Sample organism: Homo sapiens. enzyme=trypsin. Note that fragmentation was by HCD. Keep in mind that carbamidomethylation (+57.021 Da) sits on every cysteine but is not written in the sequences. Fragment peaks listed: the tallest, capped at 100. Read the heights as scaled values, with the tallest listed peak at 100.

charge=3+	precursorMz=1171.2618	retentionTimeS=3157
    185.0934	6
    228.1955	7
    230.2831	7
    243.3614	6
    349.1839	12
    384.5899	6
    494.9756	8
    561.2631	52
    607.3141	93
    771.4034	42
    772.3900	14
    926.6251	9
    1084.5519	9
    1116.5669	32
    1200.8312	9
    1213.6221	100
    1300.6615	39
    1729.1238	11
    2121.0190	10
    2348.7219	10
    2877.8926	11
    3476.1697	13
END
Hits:
#1 LNTDSVADGLSSLAPVSPSQSLASPPTFPIPDSSR isolated at M+1 0.60
Precursor neutral mass: 3510.764 Da (M+1 peak)
Marked peaks: 349.1839 [y3], 561.2631 [y5], 771.4034 [y7], 1116.5669 [y10], 1213.6221 [y11], 607.3141 [y11 2+], 1300.6615 [y12], 185.0934 [internal SP]